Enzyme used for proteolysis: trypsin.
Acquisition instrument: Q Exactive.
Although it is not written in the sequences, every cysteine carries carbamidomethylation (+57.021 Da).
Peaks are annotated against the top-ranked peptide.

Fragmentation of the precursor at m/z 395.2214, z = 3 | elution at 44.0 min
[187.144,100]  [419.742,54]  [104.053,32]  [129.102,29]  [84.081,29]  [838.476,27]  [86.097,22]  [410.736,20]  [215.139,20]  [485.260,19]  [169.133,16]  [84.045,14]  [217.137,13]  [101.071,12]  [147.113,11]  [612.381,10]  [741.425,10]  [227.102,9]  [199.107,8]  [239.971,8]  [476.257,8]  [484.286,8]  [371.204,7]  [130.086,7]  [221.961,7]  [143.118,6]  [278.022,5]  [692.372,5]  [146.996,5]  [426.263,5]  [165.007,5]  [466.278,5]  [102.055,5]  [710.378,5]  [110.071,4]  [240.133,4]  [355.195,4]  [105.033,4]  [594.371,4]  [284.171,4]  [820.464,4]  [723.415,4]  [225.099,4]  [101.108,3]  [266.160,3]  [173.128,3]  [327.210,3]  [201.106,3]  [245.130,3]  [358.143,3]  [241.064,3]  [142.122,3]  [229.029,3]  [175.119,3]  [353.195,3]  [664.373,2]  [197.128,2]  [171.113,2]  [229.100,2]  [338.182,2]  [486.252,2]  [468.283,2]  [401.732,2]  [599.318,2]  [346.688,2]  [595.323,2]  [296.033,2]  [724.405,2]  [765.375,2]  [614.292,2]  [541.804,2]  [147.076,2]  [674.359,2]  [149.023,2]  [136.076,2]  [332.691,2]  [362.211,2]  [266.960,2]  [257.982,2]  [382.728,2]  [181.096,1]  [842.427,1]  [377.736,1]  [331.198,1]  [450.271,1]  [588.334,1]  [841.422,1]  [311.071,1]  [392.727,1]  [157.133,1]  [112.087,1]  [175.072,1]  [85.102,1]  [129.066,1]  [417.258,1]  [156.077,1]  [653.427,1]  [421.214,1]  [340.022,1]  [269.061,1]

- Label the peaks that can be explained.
  147.11 y1 +K, 284.17 y2 +H, 371.20 y3 +S, 484.29 y4 +L, 612.38 y5 +K, 741.43 y6 +E, 838.48 y7 +P, 419.74 y7++, 485.26 y8++ +M, 541.80 y9++ +L, 215.14 b2 +TL, 129.10 y1-H2O, 130.09 y1-NH3, 266.16 y2-H2O, 353.20 y3-H2O, 466.28 y4-H2O, 594.37 y5-H2O, 723.42 y6-H2O, 362.21 y6-H2O++, 820.46 y7-H2O, 410.74 y7-H2O++, 476.26 y8-H2O++, 197.13 b2-H2O, 187.14 a2, 199.11 int(PE-CO), 201.11 int(MP-CO), 217.14 int(LM-CO), 225.10 int(SH), 227.10 int(PE), 229.10 int(MP), 245.13 int(LM), 338.18 int(LSH), 355.20 int(PEK), 358.14 int(MPE), 468.28 int(PEKL), 692.37 int(PEKLSH), 84.05 imm E-H2O, 84.08 imm K-NH3, 86.10 imm L/I, 101.11 imm K, 102.06 imm E, 104.05 imm M, 110.07 imm H

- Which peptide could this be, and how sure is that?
  TLMPEKLSHK (near certain, 99%)

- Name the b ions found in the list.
  b2.

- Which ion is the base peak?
  The annotation at m/z 187.144 is a2, which stands for the first 2 residues (TL), charge 1+, minus CO.